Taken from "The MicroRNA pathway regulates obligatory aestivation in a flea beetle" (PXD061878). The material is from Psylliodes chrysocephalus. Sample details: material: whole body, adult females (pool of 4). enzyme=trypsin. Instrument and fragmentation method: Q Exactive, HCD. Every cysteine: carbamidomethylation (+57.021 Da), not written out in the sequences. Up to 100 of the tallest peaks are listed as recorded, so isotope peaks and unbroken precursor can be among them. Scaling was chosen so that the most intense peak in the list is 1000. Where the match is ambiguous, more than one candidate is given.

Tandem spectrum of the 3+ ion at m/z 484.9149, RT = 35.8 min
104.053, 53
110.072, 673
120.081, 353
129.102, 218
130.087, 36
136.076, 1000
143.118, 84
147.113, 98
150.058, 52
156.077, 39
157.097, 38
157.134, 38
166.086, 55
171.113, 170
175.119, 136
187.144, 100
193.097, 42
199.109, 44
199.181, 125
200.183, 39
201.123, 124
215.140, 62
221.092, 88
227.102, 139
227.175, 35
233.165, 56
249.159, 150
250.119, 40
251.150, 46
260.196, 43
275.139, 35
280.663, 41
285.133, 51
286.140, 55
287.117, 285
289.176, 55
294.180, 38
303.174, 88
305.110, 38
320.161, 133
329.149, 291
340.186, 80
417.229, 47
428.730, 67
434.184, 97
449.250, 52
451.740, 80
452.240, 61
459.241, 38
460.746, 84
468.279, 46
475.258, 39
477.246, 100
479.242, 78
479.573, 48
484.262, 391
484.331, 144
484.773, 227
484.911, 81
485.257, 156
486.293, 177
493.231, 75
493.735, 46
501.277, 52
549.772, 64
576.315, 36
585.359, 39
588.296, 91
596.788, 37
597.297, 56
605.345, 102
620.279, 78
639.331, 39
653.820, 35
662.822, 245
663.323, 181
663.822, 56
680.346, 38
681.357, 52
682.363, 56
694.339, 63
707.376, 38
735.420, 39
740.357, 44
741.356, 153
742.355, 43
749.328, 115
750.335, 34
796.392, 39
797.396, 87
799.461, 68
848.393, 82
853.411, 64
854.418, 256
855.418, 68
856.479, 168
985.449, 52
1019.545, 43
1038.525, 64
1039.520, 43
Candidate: KPELHVESVFHM
Conf.: secure
Theoretical neutral mass: 1451.7231 Da; Mass error: -0.2 ppm; Intensity explained: 35%; Backbone bonds with an ion: 10 of 11; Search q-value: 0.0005; Protein: Cytochrome c oxidase subunit 5A, mitochondrial (PSYICH_LOCUS12015, A0A9P0GJI6); Protein positions: 140-151; Peptide ends: one end was not made by the enzyme; Stretches of unproven order: P2-E3
Fragment assignments:
104.053  imm. M
110.072  imm. H
120.081  imm. F
150.058  y1
287.117  y2
303.174  b5++
340.186  internal PEL
417.229  b7++
434.184  y3
451.740  b8-H2O++
452.240  b8-H2O++ isotope
460.746  b8++
468.279  b4
477.246  internal PELH
479.242  precursor-NH3+++
479.573  precursor-NH3+++ isotope
484.911  precursor+++
493.231  y8++
493.735  y8++ isotope
501.277  b9-H2O++
549.772  y9++
576.315  internal PELHV
605.345  b5
620.279  y5
653.820  y11-H2O++
662.822  y11++
663.323  y11++ isotope
663.822  y11++ 2nd isotope
749.328  y6
750.335  y6 isotope
848.393  y7
985.449  y8
1019.545  b9